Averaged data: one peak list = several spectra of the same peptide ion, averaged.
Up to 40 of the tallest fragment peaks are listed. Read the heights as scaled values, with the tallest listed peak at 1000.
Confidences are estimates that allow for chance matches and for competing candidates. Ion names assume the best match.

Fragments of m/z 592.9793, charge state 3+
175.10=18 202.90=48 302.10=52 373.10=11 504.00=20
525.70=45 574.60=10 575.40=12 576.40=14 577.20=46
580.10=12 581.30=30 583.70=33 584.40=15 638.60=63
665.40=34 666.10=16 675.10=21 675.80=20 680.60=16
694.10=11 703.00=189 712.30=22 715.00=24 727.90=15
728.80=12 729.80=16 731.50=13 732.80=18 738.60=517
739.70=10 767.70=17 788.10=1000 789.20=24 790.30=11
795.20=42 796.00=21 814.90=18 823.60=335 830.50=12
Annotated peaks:
- 202.90: b2
- 302.10: b3
- 525.70: y15+++
- 638.60: y12++
- 703.00: y13++
- 738.60: y14++
- 788.10: y15++
- 823.60: y16++
Ranking: {"MAVAESGMGIVEDKVIK": "90%"}
Modified residues: none
Intensity explained: 79%
Bonds covered: 5 of 16
Residues the ladder does not order: S6-K17

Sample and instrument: This one is from Escherichia coli. Peptide fragmentation: CID. Fragment masses are of low resolution, good to about 0.5 m/z.